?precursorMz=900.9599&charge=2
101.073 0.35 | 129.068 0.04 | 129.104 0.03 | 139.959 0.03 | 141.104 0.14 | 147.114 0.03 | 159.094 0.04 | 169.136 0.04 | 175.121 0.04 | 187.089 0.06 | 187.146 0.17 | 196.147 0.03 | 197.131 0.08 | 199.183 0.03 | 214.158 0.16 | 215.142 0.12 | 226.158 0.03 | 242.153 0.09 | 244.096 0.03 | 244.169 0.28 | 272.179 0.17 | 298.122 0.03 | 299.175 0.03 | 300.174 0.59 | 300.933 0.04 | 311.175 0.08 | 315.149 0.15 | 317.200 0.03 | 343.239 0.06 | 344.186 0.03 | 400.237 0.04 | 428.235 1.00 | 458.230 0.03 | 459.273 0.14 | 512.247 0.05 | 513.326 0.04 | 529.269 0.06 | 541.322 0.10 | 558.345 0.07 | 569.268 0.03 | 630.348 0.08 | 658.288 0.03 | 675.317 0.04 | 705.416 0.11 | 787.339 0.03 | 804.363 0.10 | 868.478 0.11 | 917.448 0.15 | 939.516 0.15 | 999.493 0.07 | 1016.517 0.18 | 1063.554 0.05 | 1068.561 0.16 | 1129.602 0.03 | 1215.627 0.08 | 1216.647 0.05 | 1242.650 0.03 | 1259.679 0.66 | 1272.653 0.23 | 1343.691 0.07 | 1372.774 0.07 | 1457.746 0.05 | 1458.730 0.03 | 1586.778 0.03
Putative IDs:
  TLENAGFEAYFVGGAVR (secure)
Precursor mass error: +11.7 ppm
Cleavages seen: 12 of 16
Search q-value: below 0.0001
Order not fixed by the main ion series: T1-L2, G13-V16
Interpreted peaks:
175.121	y1
459.273	y5
558.345	y6
705.416	y7
868.478	y8
939.516	y9
1068.561	y10
1215.627	y11
1272.653	y12
1343.691	y13
1457.746	y14
1586.778	y15
215.142	b2
344.186	b3
458.230	b4
529.269	b5
197.131	b2-H2O
512.247	b5-NH3
569.268	b6-NH3
187.146	a2

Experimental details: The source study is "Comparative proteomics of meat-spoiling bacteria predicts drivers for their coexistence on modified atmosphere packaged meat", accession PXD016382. Peptides were produced with trypsin as the protease. The instrument in this experiment was Q Exactive HF-X; ions were fragmented by HCD.